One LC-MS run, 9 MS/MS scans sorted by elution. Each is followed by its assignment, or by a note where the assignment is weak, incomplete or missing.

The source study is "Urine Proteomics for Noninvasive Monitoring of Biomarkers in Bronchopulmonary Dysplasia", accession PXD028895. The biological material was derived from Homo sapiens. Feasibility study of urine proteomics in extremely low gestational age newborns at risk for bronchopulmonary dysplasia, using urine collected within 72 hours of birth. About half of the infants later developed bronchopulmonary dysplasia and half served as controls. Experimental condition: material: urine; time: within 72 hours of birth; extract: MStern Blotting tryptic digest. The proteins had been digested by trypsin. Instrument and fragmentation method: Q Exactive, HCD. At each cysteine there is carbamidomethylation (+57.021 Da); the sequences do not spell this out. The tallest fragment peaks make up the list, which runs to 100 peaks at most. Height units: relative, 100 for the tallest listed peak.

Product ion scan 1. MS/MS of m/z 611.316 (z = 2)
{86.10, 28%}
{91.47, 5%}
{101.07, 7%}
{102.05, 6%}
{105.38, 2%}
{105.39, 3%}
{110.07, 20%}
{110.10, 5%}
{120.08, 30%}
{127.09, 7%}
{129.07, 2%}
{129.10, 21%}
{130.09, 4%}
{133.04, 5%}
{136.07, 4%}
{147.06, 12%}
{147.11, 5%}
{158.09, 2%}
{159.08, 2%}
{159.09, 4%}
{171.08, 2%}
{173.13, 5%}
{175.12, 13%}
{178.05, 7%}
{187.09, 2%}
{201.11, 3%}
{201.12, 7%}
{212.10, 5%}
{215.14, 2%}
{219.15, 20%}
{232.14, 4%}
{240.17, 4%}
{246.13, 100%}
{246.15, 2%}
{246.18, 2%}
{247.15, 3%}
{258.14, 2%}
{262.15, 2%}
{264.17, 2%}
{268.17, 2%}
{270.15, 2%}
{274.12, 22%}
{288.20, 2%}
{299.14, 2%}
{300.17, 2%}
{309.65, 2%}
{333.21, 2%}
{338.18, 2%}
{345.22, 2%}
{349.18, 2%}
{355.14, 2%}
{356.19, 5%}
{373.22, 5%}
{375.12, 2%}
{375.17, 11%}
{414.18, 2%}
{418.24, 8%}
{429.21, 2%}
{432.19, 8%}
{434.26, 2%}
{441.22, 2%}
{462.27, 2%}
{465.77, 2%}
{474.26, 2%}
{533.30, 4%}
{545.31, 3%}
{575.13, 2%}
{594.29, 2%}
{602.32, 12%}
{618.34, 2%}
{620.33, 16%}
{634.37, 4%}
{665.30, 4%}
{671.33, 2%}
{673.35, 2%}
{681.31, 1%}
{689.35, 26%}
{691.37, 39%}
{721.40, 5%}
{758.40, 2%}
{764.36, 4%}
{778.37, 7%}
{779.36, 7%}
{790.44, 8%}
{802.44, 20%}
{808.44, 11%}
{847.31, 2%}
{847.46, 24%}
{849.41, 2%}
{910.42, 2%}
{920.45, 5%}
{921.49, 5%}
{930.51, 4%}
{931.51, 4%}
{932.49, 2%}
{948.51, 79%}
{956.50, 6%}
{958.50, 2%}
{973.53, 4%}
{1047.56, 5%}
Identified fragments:
175.12 → y1+ +R
262.15 → y2+ +S
349.18 → y3+ +S
462.27 → y4+ +L
533.30 → y5+ +A
620.33 → y6+ +S
691.37 → y7+ +A
790.44 → y8+ +V
847.46 → y9+ +G
948.51 → y10+ +T
274.12 → b2+ +[+43.0058]-MV
375.17 → b3+ +T
432.19 → b4+ +G
158.09 → y1-NH3+
414.18 → b4-H2O+
147.06 → a1+
246.13 → a2+
159.08 → internal TG
173.13 → internal VT-CO
201.12 → internal VT
258.14 → internal VTG
86.10 → immonium L/I
Ranked matches:
  [+43.0058]-MVTGVASALSSR (probable, 85%)
  other (outside chance, 15%)
Elemental formula: C49H88N16O18S; Bond coverage: 10 of 11; Taxon: Homo sapiens; Stretches of unproven order: M1-V2

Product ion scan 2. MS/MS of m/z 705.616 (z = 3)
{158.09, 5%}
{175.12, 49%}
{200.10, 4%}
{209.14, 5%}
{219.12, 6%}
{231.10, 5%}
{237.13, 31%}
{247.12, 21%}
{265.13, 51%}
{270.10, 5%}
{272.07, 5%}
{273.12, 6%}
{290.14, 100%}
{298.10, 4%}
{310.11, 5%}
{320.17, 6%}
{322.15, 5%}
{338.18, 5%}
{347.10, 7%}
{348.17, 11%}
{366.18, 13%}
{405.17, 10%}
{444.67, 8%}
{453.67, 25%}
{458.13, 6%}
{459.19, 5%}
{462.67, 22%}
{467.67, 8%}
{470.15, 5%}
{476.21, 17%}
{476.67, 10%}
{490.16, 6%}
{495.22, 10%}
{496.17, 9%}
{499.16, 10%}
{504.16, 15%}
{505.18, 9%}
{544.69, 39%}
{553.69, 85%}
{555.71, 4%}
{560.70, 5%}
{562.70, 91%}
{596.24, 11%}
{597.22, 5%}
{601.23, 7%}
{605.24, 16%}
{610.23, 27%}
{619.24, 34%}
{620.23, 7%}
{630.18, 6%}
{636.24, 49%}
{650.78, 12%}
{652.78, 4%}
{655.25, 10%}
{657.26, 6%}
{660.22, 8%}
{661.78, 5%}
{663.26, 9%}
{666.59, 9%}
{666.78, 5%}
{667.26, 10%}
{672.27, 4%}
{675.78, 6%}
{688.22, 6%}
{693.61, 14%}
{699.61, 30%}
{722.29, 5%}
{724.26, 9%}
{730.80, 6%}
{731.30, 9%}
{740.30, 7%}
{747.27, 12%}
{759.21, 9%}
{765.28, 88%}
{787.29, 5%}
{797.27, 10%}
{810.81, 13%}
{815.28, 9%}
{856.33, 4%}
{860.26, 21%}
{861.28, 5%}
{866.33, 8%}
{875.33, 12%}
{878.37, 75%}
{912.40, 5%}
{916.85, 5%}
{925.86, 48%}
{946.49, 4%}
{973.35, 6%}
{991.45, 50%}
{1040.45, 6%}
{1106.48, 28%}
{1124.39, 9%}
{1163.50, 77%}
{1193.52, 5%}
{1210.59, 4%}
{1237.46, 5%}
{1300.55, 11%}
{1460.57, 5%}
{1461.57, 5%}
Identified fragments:
175.12 → y1+ +R
290.14 → y2+ +D
405.17 → y3+ +D
476.21 → y4+ +A
636.24 → y5+ +C
765.28 → y6+ +E
878.37 → y7+ +L
991.45 → y8+ +L
1106.48 → y9+ +D
1163.50 → y10+ +G
1300.55 → y11+ +H
650.78 → y11++
730.80 → y12++ +C
810.81 → y13++ +C
875.33 → y14++ +E
925.86 → y15++ +T
265.13 → b2+ +[+27.9949]-VH
366.18 → b3+ +T
495.22 → b4+ +E
655.25 → b5+ +C
815.28 → b6+ +C
476.67 → b7++ +H
505.18 → b8++ +G
1124.39 → b9+ +D
562.70 → b9++
1237.46 → b10+ +L
619.24 → b10++
675.78 → b11++ +L
740.30 → b12++ +E
158.09 → y1-NH3+
273.12 → y2-NH3+
310.11 → y5-NH3++
747.27 → y6-H2O+
866.33 → y14-H2O++
916.85 → y15-H2O++
247.12 → b2-H2O+
348.17 → b3-H2O+
797.27 → b6-H2O+
467.67 → b7-H2O++
496.17 → b8-H2O++
553.69 → b9-H2O++
610.23 → b10-H2O++
666.78 → b11-H2O++
1461.57 → b12-H2O+
731.30 → b12-H2O++
237.13 → a2+
338.18 → a3+
787.29 → a6+
699.61 → parent-H2O+++
231.10 → internal TE
270.10 → internal CH-CO
298.10 → internal CH
347.10 → internal CAD
458.13 → internal CCH
470.15 → internal CHGD
Ranked matches:
  [+27.9949]-VHTECCHGDLLECADDR (probable, 85%)
  other (outside chance, 15%)
Elemental formula: C82H127N27O33S3; Bond coverage: 15 of 16; Taxon: Homo sapiens; Stretches of unproven order: V1-H2

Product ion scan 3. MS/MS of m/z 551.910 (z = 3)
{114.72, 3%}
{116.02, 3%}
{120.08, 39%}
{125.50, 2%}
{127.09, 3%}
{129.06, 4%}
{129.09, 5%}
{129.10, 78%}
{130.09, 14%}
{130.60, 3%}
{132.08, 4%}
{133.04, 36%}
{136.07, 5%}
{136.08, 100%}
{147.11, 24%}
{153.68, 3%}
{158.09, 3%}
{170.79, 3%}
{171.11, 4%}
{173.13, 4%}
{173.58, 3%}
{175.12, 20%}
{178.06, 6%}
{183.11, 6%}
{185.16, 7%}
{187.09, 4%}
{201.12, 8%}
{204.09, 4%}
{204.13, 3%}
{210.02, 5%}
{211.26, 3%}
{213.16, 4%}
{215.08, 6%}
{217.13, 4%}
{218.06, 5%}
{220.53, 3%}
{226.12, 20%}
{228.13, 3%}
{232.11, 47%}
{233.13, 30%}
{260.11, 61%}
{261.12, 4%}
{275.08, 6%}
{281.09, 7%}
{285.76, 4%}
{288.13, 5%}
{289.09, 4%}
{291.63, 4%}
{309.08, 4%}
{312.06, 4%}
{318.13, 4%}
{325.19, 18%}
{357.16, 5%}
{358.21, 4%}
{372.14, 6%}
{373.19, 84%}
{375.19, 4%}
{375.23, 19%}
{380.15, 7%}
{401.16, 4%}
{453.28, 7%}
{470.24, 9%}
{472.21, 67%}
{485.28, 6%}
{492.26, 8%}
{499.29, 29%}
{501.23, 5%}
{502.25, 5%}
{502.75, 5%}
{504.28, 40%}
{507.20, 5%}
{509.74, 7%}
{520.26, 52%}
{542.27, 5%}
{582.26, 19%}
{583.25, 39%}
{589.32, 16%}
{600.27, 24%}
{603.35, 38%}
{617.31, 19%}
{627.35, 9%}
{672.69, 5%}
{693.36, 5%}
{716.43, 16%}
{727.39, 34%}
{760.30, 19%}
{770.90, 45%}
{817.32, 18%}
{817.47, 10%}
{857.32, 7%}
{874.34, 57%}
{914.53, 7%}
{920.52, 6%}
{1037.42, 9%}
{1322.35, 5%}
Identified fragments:
147.11 → y1+ +K
472.21 → y5+
600.27 → y6+ +Q
760.30 → y7+ +C
817.32 → y8+ +G
874.34 → y9+ +G
1037.42 → y10+ +Y
260.11 → b2+ +CV
373.19 → b3+ +L
520.26 → b4+ +F
617.31 → b5+ +P
129.10 → y1-H2O+
130.09 → y1-NH3+
226.12 → y2-H2O+
583.25 → y6-NH3+
372.14 → y7-NH3++
857.32 → y9-NH3+
502.25 → b4-H2O+
133.04 → a1+
232.11 → a2+
492.26 → a4+
185.16 → internal VL-CO
213.16 → internal VL
218.06 → internal GC
233.13 → internal PY-CO
261.12 → internal PY
275.08 → internal GGC
289.09 → internal CQ
358.21 → internal LFP
120.08 → immonium F
136.08 → immonium Y
Ranked matches:
  CVLFPYGGCQGNGN[-17.0265]K (uncertain, 55%)
  CVLFPYGGCQGN[-17.0265]GNK (outside chance, 20%)
  other (outside chance, 25%)
The fragments leave the site open.

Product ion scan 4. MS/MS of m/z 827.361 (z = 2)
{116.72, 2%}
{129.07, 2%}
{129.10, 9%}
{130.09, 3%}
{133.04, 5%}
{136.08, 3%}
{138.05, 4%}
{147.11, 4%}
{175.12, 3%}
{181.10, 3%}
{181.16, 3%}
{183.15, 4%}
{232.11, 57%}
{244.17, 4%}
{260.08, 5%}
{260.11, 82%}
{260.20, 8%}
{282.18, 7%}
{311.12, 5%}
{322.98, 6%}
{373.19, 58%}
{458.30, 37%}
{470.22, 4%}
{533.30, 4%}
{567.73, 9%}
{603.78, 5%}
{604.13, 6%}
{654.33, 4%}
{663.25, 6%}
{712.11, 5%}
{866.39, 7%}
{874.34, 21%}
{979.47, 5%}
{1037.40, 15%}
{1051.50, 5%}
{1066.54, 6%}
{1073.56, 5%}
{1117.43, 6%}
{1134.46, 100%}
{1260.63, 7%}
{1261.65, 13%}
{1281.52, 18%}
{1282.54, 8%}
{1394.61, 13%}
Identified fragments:
147.11 → y1+ +K
874.34 → y9+
1037.40 → y10+ +Y
1134.46 → y11+ +P
567.73 → y11++
1281.52 → y12+ +F
1394.61 → y13+ +L
260.11 → b2+ +CV
373.19 → b3+ +L
129.10 → y1-H2O+
130.09 → y1-NH3+
1117.43 → y11-NH3+
133.04 → a1+
232.11 → a2+
663.25 → internal PYGGCQ
136.08 → immonium Y
Ranked matches:
  CVLFPYGGCQGN[-17.0265]GNK (outside chance, 15%)
  CVLFPYGGCQGNGN[-17.0265]K (outside chance, 15%)
  CVLFPYGGCQ[-17.0265]GNGNK (outside chance, 10%)
  other (uncertain, 60%)
The fragments leave the site open.

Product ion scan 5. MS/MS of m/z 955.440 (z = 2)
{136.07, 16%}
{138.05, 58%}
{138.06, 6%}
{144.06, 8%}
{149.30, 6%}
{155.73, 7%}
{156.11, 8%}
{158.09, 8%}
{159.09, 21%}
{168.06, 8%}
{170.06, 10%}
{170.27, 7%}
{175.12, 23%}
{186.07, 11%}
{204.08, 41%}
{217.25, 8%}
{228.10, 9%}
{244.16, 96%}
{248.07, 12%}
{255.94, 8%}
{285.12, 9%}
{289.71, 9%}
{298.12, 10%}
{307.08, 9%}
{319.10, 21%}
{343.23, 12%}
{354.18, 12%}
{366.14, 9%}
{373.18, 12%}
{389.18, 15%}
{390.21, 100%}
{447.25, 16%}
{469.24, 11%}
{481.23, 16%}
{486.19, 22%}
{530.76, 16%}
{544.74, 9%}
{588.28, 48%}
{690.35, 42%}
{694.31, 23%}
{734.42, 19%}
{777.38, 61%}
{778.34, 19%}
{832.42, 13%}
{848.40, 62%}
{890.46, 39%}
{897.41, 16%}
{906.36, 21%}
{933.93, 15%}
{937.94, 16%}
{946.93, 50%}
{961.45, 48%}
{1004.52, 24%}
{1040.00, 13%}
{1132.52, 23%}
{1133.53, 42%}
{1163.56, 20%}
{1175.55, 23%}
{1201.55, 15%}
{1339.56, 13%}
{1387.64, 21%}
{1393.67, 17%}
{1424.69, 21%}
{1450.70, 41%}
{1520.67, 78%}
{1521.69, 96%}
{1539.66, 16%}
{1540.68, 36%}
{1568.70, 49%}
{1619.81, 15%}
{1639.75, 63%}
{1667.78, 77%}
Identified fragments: nothing assigned
Ranked matches: no reliable match

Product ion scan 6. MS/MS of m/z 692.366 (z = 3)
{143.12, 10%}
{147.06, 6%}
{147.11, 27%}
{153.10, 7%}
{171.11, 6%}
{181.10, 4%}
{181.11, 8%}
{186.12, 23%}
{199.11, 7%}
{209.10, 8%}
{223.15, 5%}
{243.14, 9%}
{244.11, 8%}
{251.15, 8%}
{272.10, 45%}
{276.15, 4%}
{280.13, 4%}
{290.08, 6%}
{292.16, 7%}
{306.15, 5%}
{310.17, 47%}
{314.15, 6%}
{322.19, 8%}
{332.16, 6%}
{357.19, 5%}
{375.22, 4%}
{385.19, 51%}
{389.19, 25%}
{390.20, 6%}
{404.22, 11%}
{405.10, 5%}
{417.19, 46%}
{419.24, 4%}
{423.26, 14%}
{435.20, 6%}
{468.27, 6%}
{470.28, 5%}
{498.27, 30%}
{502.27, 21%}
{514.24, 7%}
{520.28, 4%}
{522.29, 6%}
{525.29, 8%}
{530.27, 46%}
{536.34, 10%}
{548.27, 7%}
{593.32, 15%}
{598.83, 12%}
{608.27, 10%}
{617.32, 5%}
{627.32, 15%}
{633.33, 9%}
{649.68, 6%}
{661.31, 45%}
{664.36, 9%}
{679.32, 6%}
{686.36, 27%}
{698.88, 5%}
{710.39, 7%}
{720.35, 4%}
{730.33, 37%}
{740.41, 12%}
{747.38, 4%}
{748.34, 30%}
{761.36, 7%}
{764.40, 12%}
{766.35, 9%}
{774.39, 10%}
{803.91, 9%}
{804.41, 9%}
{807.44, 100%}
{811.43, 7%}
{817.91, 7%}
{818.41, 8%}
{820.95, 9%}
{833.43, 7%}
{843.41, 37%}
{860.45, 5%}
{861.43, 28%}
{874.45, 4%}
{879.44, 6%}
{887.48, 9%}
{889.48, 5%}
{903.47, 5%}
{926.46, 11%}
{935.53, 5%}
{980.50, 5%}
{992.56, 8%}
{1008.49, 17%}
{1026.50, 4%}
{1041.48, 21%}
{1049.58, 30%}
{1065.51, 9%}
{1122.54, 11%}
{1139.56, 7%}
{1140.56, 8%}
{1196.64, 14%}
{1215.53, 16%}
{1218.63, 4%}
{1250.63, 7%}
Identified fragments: nothing assigned
Ranked matches: unknown

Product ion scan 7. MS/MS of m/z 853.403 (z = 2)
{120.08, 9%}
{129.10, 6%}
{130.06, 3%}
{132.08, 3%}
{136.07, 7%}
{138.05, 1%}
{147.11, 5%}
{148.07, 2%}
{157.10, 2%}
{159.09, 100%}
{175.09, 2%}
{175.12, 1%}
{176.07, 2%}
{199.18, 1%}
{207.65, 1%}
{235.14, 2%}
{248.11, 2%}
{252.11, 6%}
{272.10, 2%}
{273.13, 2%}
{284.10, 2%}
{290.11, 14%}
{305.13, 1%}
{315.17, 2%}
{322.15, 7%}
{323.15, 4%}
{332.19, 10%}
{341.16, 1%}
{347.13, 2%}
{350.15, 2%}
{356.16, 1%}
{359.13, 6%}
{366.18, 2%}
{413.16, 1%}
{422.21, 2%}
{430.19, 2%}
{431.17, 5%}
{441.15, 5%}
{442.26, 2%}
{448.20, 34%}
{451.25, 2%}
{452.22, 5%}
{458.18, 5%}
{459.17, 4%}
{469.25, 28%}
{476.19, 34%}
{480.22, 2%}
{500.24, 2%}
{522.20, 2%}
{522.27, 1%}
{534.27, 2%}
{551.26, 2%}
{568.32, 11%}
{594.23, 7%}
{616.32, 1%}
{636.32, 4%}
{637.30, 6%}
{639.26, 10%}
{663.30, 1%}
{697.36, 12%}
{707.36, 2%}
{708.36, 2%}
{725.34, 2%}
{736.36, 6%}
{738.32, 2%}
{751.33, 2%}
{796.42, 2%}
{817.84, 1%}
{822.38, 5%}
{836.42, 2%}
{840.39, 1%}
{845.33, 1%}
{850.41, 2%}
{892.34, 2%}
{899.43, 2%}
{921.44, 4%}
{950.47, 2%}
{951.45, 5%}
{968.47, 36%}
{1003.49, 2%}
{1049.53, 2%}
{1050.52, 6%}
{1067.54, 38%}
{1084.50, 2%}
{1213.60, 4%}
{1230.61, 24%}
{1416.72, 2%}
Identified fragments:
147.11 → y1+ +K
332.19 → y3+ +NA
469.25 → y4+ +H
568.32 → y5+ +V
697.36 → y6+ +E
796.42 → y7+ +V
968.47 → y9+ +DG
1067.54 → y10+ +V
534.27 → y10++
1230.61 → y11+ +Y
176.07 → b1+ +[+27.9949]-F
290.11 → b2+ +N
476.19 → b3+ +W
639.26 → b4+ +Y
738.32 → b5+ +V
129.10 → y1-H2O+
315.17 → y3-NH3+
452.22 → y4-NH3+
836.42 → y8-NH3+
950.47 → y9-H2O+
951.45 → y9-NH3+
1049.53 → y10-H2O+
1050.52 → y10-NH3+
272.10 → b2-H2O+
458.18 → b3-H2O+
459.17 → b3-NH3+
148.07 → a1+
448.20 → a3+
157.10 → internal GV
252.11 → internal HN
322.15 → internal WY-CO
323.15 → internal HNA
350.15 → internal WY
366.18 → internal EVH
422.21 → internal VHNA
480.22 → internal EVHN
120.08 → immonium F
136.07 → immonium Y
159.09 → immonium W
Ranked matches:
  [+27.9949]-FNWYVDGVEVHNAK (probable, 85%)
  other (outside chance, 15%)
Elemental formula: C79H108N20O23; Bond coverage: 11 of 13; Stretches of unproven order: D6-G7, N12-A13

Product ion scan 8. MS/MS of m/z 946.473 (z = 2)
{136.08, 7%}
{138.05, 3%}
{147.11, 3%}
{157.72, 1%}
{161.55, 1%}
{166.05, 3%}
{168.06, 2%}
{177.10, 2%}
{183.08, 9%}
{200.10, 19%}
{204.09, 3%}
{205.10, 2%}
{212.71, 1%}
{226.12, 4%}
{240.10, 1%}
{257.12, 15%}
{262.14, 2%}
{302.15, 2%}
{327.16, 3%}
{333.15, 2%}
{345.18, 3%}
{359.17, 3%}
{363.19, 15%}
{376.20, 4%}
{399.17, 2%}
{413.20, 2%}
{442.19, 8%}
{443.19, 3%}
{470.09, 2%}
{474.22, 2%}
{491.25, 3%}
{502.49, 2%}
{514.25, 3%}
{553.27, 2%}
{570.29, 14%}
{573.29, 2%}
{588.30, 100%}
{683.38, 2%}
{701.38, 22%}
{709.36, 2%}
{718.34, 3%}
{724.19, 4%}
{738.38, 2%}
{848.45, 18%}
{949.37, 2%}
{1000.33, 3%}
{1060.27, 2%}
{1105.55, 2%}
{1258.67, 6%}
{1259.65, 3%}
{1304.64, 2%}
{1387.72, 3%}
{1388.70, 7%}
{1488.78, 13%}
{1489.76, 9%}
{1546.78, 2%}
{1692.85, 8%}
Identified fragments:
147.11 → y1+ +K
262.14 → y2+ +D
363.19 → y3+ +T
491.25 → y4+ +Q
588.30 → y5+ +P
701.38 → y6+ +L
848.45 → y7+ +F
1258.67 → y11+
1387.72 → y12+ +E
1488.78 → y13+ +T
1692.85 → y15+ +GF
200.10 → b2+ +AQ
257.12 → b3+ +G
1304.64 → b12+
345.18 → y3-H2O+
474.22 → y4-NH3+
570.29 → y5-H2O+
683.38 → y6-H2O+
183.08 → b2-NH3+
240.10 → b3-NH3+
177.10 → internal GF-CO
205.10 → internal GF
226.12 → internal PQ
327.16 → internal PQT
333.15 → internal QGF
442.19 → internal PQTD
Ranked matches:
  AQGFTED[-18.0106]TIVFLPQTDK (uncertain, 60%)
  AQGFTEDT[-18.0106]IVFLPQTDK (outside chance, 20%)
  AQGFT[-18.0106]EDTIVFLPQTDK (outside chance, 5%)
  other (outside chance, 15%)
The fragments leave the site open.

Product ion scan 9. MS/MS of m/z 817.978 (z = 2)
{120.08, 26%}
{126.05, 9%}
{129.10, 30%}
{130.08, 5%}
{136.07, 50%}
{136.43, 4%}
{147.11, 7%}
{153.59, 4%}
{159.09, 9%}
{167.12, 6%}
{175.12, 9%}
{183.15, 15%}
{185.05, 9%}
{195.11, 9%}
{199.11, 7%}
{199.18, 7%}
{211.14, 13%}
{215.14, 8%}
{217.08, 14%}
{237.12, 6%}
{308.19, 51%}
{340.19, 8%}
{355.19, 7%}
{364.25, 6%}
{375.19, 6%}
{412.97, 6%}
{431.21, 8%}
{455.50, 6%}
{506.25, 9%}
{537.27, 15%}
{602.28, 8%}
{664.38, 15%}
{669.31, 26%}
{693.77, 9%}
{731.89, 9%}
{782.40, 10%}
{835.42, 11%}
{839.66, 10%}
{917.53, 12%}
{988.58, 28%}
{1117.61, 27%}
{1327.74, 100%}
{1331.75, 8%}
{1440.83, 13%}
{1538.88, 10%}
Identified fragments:
175.12 → y1+ +R
917.53 → y9+
1117.61 → y11+ +EA
1327.74 → y13+ +PL
664.38 → y13++
1440.83 → y14+ +L
195.11 → b2+ +PP
308.19 → b3+ +L
167.12 → a2+
183.15 → internal PL-CO
211.14 → internal PL
340.19 → internal PLE
Ranked matches:
  PPLPLEATGLALSSLR (probable, 90%)
Elemental formula: C74H127N19O22; Bond coverage: 5 of 15; Taxon: Homo sapiens; Stretches of unproven order: P4-L5, E6-A7, T8-L15